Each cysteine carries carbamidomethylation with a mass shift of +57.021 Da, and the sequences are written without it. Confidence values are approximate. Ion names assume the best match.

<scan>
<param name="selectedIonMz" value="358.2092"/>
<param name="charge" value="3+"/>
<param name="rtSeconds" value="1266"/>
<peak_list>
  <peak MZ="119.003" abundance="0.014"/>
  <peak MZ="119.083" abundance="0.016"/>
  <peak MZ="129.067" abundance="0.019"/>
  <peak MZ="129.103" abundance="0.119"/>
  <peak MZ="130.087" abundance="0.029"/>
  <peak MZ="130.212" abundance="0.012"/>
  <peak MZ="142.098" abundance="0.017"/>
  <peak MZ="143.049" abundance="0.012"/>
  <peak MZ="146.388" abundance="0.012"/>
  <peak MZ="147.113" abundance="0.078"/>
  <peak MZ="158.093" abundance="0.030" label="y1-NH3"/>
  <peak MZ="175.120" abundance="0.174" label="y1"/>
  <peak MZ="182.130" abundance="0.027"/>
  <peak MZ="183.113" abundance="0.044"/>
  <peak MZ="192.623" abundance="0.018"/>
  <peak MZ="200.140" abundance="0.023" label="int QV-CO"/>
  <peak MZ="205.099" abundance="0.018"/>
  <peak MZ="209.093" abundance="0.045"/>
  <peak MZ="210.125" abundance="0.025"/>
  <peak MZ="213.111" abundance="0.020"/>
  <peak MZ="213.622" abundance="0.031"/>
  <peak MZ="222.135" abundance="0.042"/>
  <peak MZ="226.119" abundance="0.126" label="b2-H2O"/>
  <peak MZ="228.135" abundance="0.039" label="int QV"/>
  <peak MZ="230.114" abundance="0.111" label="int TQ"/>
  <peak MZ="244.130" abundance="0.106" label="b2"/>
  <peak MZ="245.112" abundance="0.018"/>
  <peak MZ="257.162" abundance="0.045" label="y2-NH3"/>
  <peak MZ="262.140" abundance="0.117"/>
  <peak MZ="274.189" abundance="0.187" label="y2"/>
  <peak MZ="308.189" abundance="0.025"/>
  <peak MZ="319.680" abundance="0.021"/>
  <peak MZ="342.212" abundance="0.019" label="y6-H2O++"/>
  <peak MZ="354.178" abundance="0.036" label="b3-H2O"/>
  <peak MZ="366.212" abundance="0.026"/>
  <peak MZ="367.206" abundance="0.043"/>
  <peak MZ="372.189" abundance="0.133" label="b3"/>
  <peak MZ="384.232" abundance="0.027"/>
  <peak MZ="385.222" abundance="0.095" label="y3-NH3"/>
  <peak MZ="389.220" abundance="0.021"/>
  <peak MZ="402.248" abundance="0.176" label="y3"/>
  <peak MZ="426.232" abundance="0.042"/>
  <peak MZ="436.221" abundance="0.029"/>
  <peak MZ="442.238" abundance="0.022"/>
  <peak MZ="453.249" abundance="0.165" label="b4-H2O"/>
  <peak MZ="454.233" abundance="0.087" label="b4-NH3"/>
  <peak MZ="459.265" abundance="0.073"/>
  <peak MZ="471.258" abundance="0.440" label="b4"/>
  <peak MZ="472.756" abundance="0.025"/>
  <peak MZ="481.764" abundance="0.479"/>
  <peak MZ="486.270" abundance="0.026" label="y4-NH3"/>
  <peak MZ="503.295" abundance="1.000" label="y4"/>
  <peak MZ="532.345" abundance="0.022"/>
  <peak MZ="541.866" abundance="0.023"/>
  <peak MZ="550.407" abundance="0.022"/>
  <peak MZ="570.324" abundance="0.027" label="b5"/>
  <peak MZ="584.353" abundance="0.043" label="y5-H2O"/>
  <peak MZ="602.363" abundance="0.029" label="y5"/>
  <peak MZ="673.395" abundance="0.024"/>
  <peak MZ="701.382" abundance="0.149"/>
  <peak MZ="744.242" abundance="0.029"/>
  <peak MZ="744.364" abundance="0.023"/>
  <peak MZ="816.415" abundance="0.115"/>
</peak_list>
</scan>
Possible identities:
1. DKQVVTQVR, probability 0.99
Modifications: none; Calculated monoisotopic mass: 1071.6037 Da; Error: +2.0 ppm; Explained intensity: 61%; From protein: Cathepsin O (CTSO, P43234); Protein positions: 116-124; Organism: Homo sapiens; Measured neutral mass: 1071.606 Da

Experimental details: Sample: Homo sapiens. Digestion was done with trypsin. Fragmentation | HCD.